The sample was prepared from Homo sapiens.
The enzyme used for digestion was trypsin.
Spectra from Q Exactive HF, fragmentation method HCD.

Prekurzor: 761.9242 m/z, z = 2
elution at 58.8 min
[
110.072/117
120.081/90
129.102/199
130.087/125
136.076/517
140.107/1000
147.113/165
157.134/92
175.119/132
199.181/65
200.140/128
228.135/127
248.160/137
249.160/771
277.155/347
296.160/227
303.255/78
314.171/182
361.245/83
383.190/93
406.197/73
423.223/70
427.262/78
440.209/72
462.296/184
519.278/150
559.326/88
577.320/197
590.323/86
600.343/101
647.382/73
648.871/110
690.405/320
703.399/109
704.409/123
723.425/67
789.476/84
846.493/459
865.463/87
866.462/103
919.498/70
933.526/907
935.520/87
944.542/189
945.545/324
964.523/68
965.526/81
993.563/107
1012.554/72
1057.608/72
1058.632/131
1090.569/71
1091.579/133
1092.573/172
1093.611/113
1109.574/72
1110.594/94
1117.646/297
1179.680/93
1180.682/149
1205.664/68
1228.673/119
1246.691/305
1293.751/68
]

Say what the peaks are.
  933.526 y9
  249.160 a2
  136.076 imm. Y
  846.493 y8
  277.155 b2
  690.405 y6
  1246.691 y11
  1117.646 y10
  296.160 internal EK[Propionyl]-H2O
  129.102 y1-H2O
  577.320 y5
  462.296 y4
  314.171 internal EK[Propionyl]
  147.113 y1
  248.160 y2
  130.087 y1-NH3
  1228.673 y11-H2O
  559.326 y10^2
  590.323 b4
  789.476 y7
  361.245 y3
  406.197 b3

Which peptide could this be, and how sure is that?
YLEK[Propionyl]SGVLDTLTK
Probability correct: 90%